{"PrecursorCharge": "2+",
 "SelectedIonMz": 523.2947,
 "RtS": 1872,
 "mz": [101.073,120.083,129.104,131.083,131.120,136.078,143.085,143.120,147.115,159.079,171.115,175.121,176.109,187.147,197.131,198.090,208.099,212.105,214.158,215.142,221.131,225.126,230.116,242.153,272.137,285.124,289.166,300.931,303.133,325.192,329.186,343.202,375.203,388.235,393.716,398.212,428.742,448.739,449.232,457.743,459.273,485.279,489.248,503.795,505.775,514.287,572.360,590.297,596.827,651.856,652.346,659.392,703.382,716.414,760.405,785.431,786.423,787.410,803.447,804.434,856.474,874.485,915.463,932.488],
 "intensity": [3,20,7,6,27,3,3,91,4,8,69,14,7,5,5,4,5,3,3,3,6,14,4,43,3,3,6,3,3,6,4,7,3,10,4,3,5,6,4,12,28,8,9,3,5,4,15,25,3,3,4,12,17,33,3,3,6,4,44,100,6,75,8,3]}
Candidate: LQTLTNAER - 99%
Modified residues: none; Monoisotopic mass: 1044.5564 Da; Precursor error: +17.7 ppm; Share of listed intensity explained: 33%; Bonds covered: 7 of 8; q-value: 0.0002
Fragment matches: 175.121 y1+, 375.203 y3+, 489.248 y4+, 590.297 y5+, 703.382 y6+, 804.434 y7+, 932.488 y8+, 242.153 b2+, 343.202 b3+, 786.423 y7-H2O+, 787.410 y7-NH3+, 393.716 y7-H2O++, 915.463 y8-NH3+, 457.743 y8-H2O++, 225.126 b2-NH3+, 325.192 b3-H2O+, 214.158 a2+, 514.287 parent-H2O++, 329.186 internal-LTN, 101.073 immonium Q

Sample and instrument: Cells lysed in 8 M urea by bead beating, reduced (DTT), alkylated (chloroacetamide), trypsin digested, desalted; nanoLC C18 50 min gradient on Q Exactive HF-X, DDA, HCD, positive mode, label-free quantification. Sample conditions: material: bacterial cells; medium: meat simulation medium; time: exponential growth phase. Protease used: trypsin. Fragmentation was carried out by HCD, with Q Exactive HF-X as the instrument.